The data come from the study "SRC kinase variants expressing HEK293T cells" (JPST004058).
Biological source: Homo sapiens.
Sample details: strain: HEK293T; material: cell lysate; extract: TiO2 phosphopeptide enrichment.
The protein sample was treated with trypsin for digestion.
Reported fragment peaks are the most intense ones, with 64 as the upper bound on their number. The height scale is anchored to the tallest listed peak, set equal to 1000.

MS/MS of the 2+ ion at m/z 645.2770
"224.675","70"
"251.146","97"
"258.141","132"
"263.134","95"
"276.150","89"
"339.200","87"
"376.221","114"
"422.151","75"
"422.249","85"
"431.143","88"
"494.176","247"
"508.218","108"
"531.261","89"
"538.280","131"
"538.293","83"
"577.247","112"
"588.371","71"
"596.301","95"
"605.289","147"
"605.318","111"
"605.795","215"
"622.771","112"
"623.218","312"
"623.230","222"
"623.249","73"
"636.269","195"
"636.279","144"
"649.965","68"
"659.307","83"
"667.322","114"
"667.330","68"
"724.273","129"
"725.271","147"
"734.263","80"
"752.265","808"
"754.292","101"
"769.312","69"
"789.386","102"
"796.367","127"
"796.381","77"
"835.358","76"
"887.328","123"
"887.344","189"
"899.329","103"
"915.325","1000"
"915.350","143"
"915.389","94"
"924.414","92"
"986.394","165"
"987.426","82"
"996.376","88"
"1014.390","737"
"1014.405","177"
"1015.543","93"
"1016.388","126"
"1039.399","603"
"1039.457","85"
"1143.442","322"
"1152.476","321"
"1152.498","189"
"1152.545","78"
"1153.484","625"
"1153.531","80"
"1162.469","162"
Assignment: HLY[Phospho]EEYVEK
Confidence in the match: confident, 99%
Mods: phosphorylation on Y3
Formula: C56H81N12O21P
Calculated mass: 1288.5377 Da
Precursor mass error: +1.4 ppm
Backbone bonds with an ion: 8 of 8
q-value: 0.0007
Neutral mass: 1288.539 Da
Fragment assignments:
* 251.146 = b2
* 258.141 = y2-H2O
* 276.150 = y2
* 422.151 = int(EEY)
* 494.176 = b3
* 538.293 = y4
* 623.218 = b4
* 636.269 = precursor-H2O 2+
* 667.330 = y5
* 734.263 = b5-H2O
* 752.265 = b5
* 796.367 = y6
* 887.328 = a6
* 915.325 = b6
* 986.394 = a7
* 996.376 = b7-H2O
* 1014.390 = b7
* 1039.399 = y7
* 1143.442 = b8
* 1152.476 = y8